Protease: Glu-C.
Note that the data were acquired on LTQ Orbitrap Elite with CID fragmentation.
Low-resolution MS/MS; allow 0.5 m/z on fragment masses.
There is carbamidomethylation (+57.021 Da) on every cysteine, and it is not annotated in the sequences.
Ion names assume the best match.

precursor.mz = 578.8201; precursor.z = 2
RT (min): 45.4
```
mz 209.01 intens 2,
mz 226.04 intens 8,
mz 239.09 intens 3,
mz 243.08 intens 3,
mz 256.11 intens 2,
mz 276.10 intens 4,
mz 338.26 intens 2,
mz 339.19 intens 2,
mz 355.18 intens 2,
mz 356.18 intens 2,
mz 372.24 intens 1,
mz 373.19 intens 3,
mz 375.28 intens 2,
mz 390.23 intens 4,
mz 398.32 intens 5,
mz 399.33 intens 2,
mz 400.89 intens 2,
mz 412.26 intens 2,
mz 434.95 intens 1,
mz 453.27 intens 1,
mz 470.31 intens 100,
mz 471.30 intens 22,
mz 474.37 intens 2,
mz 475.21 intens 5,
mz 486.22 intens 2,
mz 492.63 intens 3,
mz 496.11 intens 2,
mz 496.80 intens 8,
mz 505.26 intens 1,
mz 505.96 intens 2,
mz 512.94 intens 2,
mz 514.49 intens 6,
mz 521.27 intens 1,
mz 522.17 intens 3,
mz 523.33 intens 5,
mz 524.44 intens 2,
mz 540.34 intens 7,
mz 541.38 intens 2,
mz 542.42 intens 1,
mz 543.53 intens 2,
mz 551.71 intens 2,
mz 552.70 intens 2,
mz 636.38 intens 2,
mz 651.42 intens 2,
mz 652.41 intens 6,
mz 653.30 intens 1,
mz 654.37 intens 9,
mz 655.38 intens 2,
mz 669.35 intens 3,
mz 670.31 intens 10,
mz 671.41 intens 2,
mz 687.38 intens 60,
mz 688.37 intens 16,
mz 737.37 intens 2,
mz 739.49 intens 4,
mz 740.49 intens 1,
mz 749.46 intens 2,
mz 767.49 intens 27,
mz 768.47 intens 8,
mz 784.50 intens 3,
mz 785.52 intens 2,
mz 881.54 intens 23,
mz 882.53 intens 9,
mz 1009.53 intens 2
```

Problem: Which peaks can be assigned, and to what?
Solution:
ion	m/z
y2 +KE	276.10
y3 +N	390.23
y6 +PSL	687.38
b2 +VR	256.11
b3 +V	355.18
b4 +D	470.31
b6 +PS	654.37
b7 +L	767.49
b8 +N	881.54
y3-17	373.19
y6-18	669.35
y6-17	670.31
y7-18	784.50
b2-17	239.09
b3-17	338.26
b6-18	636.38
a7	739.49
b4 iso1	471.30
b6 iso1	655.38
y6-17 iso1	671.41
y6 iso1	688.37
b7 iso1	768.47
y7-18 iso1	785.52
b8 iso1	882.53

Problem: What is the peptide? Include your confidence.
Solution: VRVDPSLNKE
Estimated confidence: 0.99

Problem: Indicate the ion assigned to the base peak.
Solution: m/z 470.31: b4, the first 4 residues (VRVD), charge 1+.